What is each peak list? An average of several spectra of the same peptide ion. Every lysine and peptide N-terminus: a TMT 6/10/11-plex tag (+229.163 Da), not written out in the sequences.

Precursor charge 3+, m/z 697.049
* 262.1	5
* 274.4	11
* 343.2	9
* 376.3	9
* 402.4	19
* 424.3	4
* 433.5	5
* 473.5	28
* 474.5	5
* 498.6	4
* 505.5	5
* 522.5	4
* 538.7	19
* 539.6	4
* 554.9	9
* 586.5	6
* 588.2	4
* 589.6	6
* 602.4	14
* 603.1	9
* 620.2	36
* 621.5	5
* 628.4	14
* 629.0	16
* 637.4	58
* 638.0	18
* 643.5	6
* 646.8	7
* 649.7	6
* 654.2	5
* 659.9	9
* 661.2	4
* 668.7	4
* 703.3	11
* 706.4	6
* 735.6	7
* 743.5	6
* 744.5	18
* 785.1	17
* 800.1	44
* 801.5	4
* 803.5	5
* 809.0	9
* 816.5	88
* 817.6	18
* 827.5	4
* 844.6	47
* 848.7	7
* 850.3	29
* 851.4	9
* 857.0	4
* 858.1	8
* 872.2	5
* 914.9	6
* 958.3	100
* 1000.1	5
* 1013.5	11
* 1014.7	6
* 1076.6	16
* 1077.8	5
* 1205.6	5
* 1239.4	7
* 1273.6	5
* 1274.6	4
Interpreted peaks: b1 at 343.2 | y3 at 402.4 | y4 at 473.5 | y4 isotope at 474.5 | b8++ at 538.7 | b3 at 589.6 | y5 at 602.4 | b9++ at 620.2 | b4-H2O or y10-H2O++ at 628.4 | y10++ at 637.4 | y6 or b5 at 703.3 | b11-H2O++ at 735.6 | b11++ at 744.5 | b12-H2O++ or y14++ at 800.1 | b12++ at 809.0 | b6 at 816.5 | b6 isotope at 817.6 | b13++ at 844.6 | y7 at 850.3 | y7 isotope at 851.4 | b15++ at 958.3 | y8 at 1013.5 | b8 at 1076.6 | b8 isotope at 1077.8 | y10 at 1273.6 | y10 isotope at 1274.6
Proposed sequence: IFVGGLPYYFTEAQVR
Match probability: 99%
Chemical formula: C98[13C]4H150N21[15N]O25 | Calculated mass: 2088.1247 Da | Bond coverage: 9 of 15 | Order taken from the database: F2-V3, G4-L6, P7-Y8, F10-T11, Q14-V15

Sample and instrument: The sample is from Zea mays. Peptides were fragmented with CID. Fragments were measured at unit resolution, so match them within 0.5 m/z.